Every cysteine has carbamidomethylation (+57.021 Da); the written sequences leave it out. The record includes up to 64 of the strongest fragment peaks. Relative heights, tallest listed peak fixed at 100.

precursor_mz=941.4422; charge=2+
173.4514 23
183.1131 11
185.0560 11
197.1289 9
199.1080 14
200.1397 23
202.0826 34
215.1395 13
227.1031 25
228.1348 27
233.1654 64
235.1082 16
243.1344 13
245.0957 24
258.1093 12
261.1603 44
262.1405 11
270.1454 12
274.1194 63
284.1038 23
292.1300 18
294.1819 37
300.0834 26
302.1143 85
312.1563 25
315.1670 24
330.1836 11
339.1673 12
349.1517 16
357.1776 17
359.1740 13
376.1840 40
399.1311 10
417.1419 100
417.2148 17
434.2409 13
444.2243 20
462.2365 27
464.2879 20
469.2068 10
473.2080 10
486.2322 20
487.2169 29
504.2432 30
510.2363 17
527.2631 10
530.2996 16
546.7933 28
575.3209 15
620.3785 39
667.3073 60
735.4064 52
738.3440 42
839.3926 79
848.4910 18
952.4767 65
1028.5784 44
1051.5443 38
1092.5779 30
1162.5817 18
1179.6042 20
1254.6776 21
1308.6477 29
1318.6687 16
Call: DWDFPEPM[Oxidation]LN[Deamidated]GVAVFK, probability 0.99
Mods: oxidation on M8 and deamidation on N10
Chemical formula: C88H124N18O26S
Precursor mass error: +2.3 ppm
Explained intensity: 35%
Cleavages seen: 9 of 15
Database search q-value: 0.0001
Precursor neutral mass: 1880.870 Da
Order not shown by the fragments: D1-W2, P5-E6, P7-M8, G11-V12, A13-V14, F15-K16
Marked peaks:
173.4514 23 unknown
183.1131 11 unknown
185.0560 11 unknown
197.1289 9 unknown
199.1080 14 unknown
200.1397 23 unknown
202.0826 34 unknown
215.1395 13 unknown
227.1031 25 unknown
228.1348 27 internal-GVA
233.1654 64 unknown
235.1082 16 unknown
243.1344 13 unknown
245.0957 24 unknown
258.1093 12 unknown
261.1603 44 unknown
262.1405 11 unknown
270.1454 12 unknown
274.1194 63 a2
284.1038 23 b2-H2O
292.1300 18 unknown
294.1819 37 y2
300.0834 26 unknown
302.1143 85 b2
312.1563 25 unknown
315.1670 24 unknown
330.1836 11 unknown
339.1673 12 unknown
349.1517 16 unknown
357.1776 17 unknown
359.1740 13 unknown
376.1840 40 unknown
399.1311 10 b3-H2O
417.1419 100 b3
417.2148 17 unknown
434.2409 13 unknown
444.2243 20 unknown
462.2365 27 unknown
464.2879 20 y4
469.2068 10 unknown
473.2080 10 internal-PM[Oxidation]LN[Deamidated]
486.2322 20 unknown
487.2169 29 unknown
504.2432 30 unknown
510.2363 17 unknown
527.2631 10 unknown
530.2996 16 unknown
546.7933 28 y10++
575.3209 15 unknown
620.3785 39 y6
667.3073 60 unknown
735.4064 52 y7
738.3440 42 unknown
839.3926 79 unknown
848.4910 18 y8
952.4767 65 unknown
1028.5784 44 y10-CH4SO
1051.5443 38 unknown
1092.5779 30 y10
1162.5817 18 unknown
1179.6042 20 unknown
1254.6776 21 y12-CH4SO
1308.6477 29 unknown
1318.6687 16 y12

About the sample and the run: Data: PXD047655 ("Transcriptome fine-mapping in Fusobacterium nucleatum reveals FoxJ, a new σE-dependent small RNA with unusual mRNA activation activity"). The sample derives from Fusobacterium nucleatum subsp. nucleatum ATCC 23726. Recorded for this sample: strain: ATCC 23726; material: cells; genome: NZ_CP028109.1. Proteins were digested with trypsin. Note that the data were acquired on Orbitrap Fusion with HCD fragmentation.